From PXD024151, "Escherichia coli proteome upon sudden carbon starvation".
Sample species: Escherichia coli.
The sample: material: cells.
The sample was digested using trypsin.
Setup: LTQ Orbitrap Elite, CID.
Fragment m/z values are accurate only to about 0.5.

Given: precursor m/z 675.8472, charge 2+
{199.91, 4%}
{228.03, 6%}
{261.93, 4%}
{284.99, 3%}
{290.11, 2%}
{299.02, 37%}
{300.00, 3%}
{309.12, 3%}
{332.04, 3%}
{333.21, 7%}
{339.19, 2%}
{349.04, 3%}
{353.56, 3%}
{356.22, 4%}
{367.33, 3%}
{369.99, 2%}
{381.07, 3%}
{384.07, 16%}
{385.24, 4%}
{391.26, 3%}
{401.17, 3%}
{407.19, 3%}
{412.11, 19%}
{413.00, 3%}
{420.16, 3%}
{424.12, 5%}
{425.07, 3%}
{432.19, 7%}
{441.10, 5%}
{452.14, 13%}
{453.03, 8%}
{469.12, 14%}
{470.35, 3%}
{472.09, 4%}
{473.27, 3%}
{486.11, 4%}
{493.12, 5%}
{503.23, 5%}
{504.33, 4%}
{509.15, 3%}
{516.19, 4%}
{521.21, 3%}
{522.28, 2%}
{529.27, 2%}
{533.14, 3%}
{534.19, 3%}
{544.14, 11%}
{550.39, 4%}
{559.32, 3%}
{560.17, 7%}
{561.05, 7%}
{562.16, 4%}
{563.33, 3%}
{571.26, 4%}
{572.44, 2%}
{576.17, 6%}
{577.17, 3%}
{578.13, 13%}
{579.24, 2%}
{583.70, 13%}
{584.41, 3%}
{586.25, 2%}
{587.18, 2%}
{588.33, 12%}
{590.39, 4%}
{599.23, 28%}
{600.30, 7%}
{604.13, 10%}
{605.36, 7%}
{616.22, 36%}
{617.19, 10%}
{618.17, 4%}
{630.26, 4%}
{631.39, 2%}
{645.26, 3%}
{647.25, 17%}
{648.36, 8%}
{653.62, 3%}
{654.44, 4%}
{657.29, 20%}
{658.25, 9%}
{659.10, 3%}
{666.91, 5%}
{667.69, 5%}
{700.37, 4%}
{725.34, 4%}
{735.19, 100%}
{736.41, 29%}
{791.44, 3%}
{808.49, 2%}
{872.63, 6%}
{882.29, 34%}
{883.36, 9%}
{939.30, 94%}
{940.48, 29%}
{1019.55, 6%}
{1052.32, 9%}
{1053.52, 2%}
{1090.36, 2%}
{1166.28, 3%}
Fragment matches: y6 = 735.19, y8 = 939.30, b3 = 299.02, b6 = 616.22, y7 = 882.29, y8 isotope = 940.48, b6-NH3 = 599.23, b4 = 412.11, a4 = 384.07, b5 = 469.12, b5-NH3 = 452.14, y10(2+) = 583.70, b6 isotope = 617.19, y9 = 1052.32, y7 isotope = 883.36, y3 = 453.03, b6-NH3 isotope = 600.30, b4 isotope = 413.00, y2 = 290.11
Rank 1: AINIGFPNAYDR
How sure: confident
PTMs: none; Mass error: +5.2 ppm; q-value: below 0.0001; From protein: Putative L,D-transpeptidase YafK (yafK, P0AAA0); Residues: 112-123; Protein's organism: Escherichia coli; Precursor neutral mass: 1349.680 Da; Order not fixed by the main ion series: A1-I2, P7-A9, D11-R12